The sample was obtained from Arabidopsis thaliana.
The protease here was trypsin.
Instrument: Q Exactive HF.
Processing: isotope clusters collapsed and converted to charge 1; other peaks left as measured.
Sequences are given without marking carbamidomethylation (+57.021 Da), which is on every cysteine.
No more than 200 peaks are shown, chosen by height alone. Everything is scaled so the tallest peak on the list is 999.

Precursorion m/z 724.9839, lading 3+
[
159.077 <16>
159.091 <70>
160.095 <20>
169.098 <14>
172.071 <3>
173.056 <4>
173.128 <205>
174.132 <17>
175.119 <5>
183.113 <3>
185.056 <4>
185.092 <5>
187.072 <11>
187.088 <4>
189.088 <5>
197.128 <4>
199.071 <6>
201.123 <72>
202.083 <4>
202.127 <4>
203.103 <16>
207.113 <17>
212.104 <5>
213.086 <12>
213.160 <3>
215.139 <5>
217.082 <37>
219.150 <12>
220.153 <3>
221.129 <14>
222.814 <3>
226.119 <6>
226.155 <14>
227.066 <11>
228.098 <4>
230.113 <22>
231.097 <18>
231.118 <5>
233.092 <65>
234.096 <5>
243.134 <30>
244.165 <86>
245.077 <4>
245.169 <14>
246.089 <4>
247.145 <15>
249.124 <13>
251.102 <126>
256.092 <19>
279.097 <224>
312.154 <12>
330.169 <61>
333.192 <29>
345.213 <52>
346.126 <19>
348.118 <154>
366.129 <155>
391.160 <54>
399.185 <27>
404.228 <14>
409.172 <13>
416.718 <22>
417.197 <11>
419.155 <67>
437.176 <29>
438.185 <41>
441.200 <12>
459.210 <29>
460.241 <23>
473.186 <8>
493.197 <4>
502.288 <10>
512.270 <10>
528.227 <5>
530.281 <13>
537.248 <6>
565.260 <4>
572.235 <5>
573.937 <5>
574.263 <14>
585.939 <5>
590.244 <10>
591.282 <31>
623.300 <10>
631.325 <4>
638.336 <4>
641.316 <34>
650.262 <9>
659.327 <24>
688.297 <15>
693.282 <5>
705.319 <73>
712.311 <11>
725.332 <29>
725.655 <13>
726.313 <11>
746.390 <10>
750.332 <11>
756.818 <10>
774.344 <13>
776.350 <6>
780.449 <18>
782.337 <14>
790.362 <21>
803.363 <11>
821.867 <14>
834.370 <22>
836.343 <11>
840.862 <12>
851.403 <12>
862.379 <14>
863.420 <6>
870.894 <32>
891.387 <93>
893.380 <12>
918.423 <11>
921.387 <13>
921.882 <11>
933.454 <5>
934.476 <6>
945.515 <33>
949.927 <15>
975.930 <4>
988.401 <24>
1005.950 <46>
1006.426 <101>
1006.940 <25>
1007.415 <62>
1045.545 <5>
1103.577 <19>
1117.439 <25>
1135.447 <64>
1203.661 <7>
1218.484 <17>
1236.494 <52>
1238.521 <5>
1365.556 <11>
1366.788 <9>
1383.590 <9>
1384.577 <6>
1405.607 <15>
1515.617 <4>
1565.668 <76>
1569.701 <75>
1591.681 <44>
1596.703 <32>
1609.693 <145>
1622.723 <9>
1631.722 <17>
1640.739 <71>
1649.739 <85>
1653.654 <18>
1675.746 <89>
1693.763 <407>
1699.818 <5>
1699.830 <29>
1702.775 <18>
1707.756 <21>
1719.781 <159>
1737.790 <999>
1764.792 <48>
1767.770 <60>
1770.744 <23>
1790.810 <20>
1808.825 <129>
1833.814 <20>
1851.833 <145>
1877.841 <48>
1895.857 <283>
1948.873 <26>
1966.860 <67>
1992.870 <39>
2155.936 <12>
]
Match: SLSELEMFTEDGENMDTPK (secure)
Modified residues: none
Molecular formula: C90H141N21O37S2
Precursor mass error: +2.8 ppm
Bonds covered: 15 of 18
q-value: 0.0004
Neutral mass: 2171.930 Da
Residues the ladder does not order: S1-L2, S3-E4, P18-K19
What each peak is:
y2+: 244.165
y3+: 345.213
y4+: 460.241
y5+: 591.282
y6+: 705.319
y7+: 834.370
y8+: 891.387
y9+: 1006.426
y10+: 1135.447
y11+: 1236.494
y12+: 1383.590
b2+: 201.123
b4+: 417.197
b5+: 530.281
b6+: 659.327
b7+: 790.362
y2-H2O+: 226.155
y5-NH3+: 574.263
y6-NH3+: 688.297
y7-NH3++: 409.172
y9-H2O+: 988.401
y10-H2O+: 1117.439
y11-H2O+: 1218.484
y12-H2O+: 1365.556
b2-H2O+: 183.113
b4-H2O+: 399.185
b5-H2O+: 512.270
b6-H2O+: 641.316
a2+: 173.128
a5+: 502.288
a6+: 631.325
a2+ 13C: 174.132
b2+ 13C: 202.127
y2+ 13C: 245.169